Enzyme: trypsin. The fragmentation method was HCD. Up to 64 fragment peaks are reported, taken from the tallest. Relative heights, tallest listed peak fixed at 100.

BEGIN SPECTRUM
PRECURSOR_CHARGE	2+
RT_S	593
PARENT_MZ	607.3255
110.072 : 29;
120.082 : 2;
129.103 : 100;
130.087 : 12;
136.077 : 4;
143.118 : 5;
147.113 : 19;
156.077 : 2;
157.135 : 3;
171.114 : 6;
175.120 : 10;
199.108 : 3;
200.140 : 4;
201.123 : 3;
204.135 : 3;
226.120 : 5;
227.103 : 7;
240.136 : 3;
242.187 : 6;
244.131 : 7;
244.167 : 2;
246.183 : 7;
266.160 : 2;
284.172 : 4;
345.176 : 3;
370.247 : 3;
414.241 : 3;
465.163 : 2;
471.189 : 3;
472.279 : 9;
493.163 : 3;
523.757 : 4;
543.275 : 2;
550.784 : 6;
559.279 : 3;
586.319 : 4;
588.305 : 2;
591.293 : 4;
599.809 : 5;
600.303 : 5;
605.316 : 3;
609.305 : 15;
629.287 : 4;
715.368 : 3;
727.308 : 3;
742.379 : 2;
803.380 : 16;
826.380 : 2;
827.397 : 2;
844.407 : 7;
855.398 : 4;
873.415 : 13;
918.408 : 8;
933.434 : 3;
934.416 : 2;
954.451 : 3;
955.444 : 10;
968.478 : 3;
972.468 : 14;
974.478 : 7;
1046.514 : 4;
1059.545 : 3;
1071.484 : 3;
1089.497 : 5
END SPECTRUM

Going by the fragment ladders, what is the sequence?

Precursor at m/z 607.3255 and 2+, hence neutral mass 1212.636 Da.

y series, C-terminal end first, starting from the mass of water plus a proton (19.018):
y1 147.113: +128.095 = K
y2 246.183: +99.070 = V
y4 472.279: +226.096 = a gap that could be E + P
y5 586.319: +114.040 = N
y6 715.368: +129.049 = E
y7 844.407: +129.039 = E
y8 972.468: +128.061 = Q
Gap from the last y ion to MH+: 241.18 = a gap that could be K + L/I

The b ladder begins at 1.007 (a proton) and is read from the N-terminus:
b2 242.187: +241.180 = a gap that could be K + L/I
b3 370.247: +128.060 = Q
b ion 742.379: +372.132 = an unresolved gap
b ion 968.478: +226.099 = a gap that could be E + P
Beyond the last b ion, up to the whole peptide (MH+, less water): 227.16 = a gap that could be A + R, or K + V

Putting the steps together: <gap 241.180>QEEN<gap 226.099>VK. This is not a full sequence.

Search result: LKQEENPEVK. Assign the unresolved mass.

241.180: LK, 241.179 by calculation
226.099: PE, 226.095 by calculation
Peptide mass: 1212.635 Da (calculated).

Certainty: near certain, 99%
Peak annotations:
147.113  y1+
246.183  y2+
472.279  y4+
586.319  y5+
715.368  y6+
844.407  y7+
972.468  y8+
550.784  y9++
242.187  b2+
370.247  b3+
742.379  b6+
968.478  b8+
129.103  y1-H2O+
130.087  y1-NH3+
954.451  y8-H2O+
955.444  y8-NH3+